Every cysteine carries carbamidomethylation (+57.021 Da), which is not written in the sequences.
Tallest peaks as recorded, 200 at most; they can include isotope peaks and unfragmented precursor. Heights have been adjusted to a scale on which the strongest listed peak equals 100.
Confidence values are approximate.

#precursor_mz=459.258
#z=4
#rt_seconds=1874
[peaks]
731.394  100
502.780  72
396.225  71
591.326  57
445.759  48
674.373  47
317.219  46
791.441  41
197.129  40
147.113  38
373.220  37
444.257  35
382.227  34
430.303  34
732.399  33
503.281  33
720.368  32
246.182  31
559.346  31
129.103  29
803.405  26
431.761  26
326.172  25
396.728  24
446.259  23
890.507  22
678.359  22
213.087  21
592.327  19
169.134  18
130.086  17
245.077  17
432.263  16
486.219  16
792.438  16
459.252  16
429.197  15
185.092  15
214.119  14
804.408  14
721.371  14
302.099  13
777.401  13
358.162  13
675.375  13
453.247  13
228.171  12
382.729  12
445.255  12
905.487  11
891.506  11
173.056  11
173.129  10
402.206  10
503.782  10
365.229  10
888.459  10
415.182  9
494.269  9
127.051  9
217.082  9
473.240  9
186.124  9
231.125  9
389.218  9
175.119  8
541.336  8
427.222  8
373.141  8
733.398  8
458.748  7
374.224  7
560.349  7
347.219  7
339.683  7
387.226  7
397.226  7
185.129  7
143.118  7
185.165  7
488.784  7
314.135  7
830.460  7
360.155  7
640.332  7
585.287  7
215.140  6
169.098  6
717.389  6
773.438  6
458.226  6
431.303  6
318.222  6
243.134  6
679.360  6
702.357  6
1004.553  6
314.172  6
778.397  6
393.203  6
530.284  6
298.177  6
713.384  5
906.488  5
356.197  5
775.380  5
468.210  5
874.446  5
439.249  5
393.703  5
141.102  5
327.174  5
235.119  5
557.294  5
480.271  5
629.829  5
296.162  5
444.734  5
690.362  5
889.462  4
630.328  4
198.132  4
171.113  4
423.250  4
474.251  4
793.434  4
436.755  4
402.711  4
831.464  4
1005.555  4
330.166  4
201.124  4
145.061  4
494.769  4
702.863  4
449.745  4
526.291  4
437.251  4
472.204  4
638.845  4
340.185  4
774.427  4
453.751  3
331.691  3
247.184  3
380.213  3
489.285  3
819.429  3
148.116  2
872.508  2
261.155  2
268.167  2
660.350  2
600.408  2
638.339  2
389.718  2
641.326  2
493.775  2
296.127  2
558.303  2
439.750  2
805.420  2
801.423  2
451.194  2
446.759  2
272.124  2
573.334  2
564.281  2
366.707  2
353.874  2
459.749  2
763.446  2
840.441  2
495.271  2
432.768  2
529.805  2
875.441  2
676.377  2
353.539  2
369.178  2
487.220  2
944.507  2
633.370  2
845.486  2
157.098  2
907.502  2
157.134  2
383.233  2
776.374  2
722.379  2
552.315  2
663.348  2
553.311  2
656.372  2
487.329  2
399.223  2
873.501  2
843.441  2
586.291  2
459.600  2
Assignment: VKHPSEIVNVGDEIAVK (confidence 0.99)
Mods: none
Elemental formula: C81H136N22O26
Bonds covered: 13 of 16
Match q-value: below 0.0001
Protein match: 30S ribosomal protein S1 (rpsA, A0A6L9JGS6)
Order not shown by the fragments: V1-K2, P4-E6
Matched peaks:
129.103 → y1-H2O
130.086 → y1-NH3
143.118 → int AV-CO
145.061 → int GD-CO
147.113 → y1
148.116 → y1 13C
157.098 → int VG
157.134 → int IA-CO
171.113 → int AV
173.056 → int GD
185.092 → int PS
185.129 → int IA
186.124 → int VN-CO
214.119 → int VN
215.140 → int EI-CO
217.082 → int SE
228.171 → b2
235.119 → int HP
243.134 → int EI
245.077 → int DE
246.182 → y2
247.184 → y2 13C
272.124 → int VGD
296.127 → int PSE-H2O
296.162 → int EIA-H2O
302.099 → int GDE
314.135 → int PSE
314.172 → int EIA
317.219 → y3
318.222 → y3 13C
330.166 → int SEI
339.683 → b6^2+
340.185 → b6^2+ 13C
347.219 → b3-H2O
358.162 → int DEI
365.229 → b3
396.225 → b7^2+
396.728 → b7^2+ 13C
397.226 → b7^2+ 13C2
415.182 → int GDEI
427.222 → int PSEI
429.197 → int DEIA
430.303 → y4
431.303 → y4 13C
436.755 → b8-H2O^2+
437.251 → b8-NH3^2+
445.255 → b4-NH3
445.759 → b8^2+
446.259 → b8^2+ 13C
446.759 → b8^2+ 13C2
451.194 → int HPSE
459.252 → precursor^4+
493.775 → b9-H2O^2+
494.269 → b9-NH3^2+
494.769 → b9-NH3^2+ 13C
495.271 → b9-NH3^2+ 13C2
502.780 → b9^2+
503.281 → b9^2+ 13C
503.782 → b9^2+ 13C2
526.291 → int PSEIV
530.284 → b15^3+
541.336 → y5-H2O
552.315 → b10^2+
559.346 → y5
560.349 → y5 13C
629.829 → b12-NH3^2+
630.328 → b12-NH3^2+ 13C
638.339 → b12^2+
640.332 → int PSEIVN
641.326 → int PSEIVN 13C
660.350 → b6-H2O
674.373 → y6
675.375 → y6 13C
676.377 → y6 13C2
678.359 → b6
679.360 → b6 13C
713.384 → y7-H2O
731.394 → y7
732.399 → y7 13C
733.398 → y7 13C2
763.446 → a7
773.438 → b7-H2O
791.441 → b7
792.438 → b7 13C
793.434 → b7 13C2
830.460 → y8
831.464 → y8 13C
872.508 → b8-H2O
873.501 → b8-H2O 13C
890.507 → b8
891.506 → b8 13C
944.507 → y9
1004.553 → b9
1005.555 → b9 13C

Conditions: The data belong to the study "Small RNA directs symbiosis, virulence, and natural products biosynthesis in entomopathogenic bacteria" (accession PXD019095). Species: Photorhabdus laumondii. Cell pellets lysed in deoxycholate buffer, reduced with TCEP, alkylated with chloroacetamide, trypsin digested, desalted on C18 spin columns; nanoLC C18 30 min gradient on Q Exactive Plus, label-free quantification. Digested with trypsin.